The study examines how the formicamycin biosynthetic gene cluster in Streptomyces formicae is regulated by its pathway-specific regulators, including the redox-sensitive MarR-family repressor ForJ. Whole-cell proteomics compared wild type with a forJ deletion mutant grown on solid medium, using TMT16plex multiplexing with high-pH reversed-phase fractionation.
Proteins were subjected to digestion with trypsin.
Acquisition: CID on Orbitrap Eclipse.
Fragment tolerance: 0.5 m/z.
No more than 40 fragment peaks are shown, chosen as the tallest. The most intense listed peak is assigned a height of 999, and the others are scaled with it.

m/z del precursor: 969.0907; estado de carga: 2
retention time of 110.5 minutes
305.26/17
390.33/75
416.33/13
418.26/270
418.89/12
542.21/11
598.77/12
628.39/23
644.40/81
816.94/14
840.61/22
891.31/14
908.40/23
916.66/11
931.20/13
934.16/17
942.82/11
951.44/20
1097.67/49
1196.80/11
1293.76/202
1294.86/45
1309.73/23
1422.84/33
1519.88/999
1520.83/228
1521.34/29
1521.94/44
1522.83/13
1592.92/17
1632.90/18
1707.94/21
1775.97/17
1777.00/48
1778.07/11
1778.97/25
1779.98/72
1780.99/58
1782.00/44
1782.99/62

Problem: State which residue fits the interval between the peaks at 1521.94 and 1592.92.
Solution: Delta = 70.98; match: alanine (A) (residue mass 71.04).

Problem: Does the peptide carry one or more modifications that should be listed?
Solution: Yes, namely a TMTpro tag on the N-terminus.

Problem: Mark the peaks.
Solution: 390.33 -> a1 | 416.33 -> y4 | 418.26 -> b1 | 628.39 -> y6 | 644.40 -> b3 | 840.61 -> b5 | 951.44 -> b6-H2O | 1097.67 -> y10 | 1293.76 -> y12 | 1294.86 -> y12 isotope | 1309.73 -> b9 | 1519.88 -> y14 | 1520.83 -> y14 isotope | 1521.94 -> b11 | 1522.83 -> b11 isotope | 1592.92 -> b12 | 1632.90 -> b13-NH3

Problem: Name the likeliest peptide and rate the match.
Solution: (+304.21)-LPEPVENLLLVAGLR (confident)